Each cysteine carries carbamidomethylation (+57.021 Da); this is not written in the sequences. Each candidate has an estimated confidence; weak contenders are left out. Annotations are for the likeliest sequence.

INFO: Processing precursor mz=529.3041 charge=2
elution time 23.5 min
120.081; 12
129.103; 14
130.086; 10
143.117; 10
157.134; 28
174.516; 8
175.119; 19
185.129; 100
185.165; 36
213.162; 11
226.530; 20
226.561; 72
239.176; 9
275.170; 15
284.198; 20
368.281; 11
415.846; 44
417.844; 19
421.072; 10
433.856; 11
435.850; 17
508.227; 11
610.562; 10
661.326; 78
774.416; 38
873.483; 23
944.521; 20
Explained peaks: {"y3 +AGK": 275.170, "y7": 661.326, "y8 +I": 774.416, "y9 +V": 873.483, "y10 +A": 944.521, "b2 +IA": 185.129, "b3 +V": 284.198, "y1-H2O": 129.103, "y1-NH3": 130.086, "a2": 157.134, "internal VI-CO": 185.165, "internal VI": 213.162}
Candidate peptides:
1) IAVIGNQSAGK, probability 99%
Formula: C45H80N14O15 | Monoisotopic mass: 1056.5928 Da | Precursor mass error: +0.8 ppm | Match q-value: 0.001 | Measured neutral mass: 1056.594 Da

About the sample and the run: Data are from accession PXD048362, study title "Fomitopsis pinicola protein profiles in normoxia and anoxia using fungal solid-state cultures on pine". The sample derives from Fomitopsis pinicola. Cleavage enzyme: trypsin. Acquisition was done on Orbitrap Exploris 480.